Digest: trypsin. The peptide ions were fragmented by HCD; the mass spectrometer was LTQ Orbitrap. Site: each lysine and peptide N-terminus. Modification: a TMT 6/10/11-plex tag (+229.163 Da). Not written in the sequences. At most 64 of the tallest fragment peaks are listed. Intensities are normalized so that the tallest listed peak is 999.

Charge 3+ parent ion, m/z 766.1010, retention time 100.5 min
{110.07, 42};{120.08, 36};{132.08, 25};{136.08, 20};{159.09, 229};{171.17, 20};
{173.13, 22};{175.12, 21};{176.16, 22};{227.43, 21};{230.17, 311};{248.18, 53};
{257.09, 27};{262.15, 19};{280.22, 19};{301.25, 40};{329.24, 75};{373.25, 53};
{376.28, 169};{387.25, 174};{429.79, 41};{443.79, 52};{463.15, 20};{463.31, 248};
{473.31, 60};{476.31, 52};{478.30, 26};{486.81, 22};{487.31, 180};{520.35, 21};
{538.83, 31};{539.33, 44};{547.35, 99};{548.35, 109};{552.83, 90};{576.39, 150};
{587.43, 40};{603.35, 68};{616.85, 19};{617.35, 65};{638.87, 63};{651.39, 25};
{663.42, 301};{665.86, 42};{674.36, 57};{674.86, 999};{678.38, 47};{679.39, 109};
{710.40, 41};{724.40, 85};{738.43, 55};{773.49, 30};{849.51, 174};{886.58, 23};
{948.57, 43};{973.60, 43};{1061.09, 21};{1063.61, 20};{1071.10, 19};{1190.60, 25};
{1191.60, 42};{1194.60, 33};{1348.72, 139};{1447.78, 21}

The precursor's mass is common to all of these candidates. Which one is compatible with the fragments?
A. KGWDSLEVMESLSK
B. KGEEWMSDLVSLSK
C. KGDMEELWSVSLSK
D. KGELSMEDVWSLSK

KGELSMEDVWSLSK (D).

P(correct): 99%
Matched peaks: 376.28: y1+ | 463.31: y2+ | 576.39: y3+ | 663.42: y4+ | 849.51: y5+ | 948.57: y6+ | 1063.61: y7+ | 587.43: b1+ | 773.49: b3+ | 387.25: b3++ | 886.58: b4+ | 443.79: b4++ | 973.60: b5+ | 487.31: b5++ | 552.83: b6++ | 617.35: b7++ | 1348.72: b8+ | 674.86: b8++ | 1447.78: b9+ | 724.40: b9++ | 478.30: b5-H2O++ | 665.86: b8-H2O++ | 463.15: int. SMED | 159.09: imm. W | 230.17: whole tag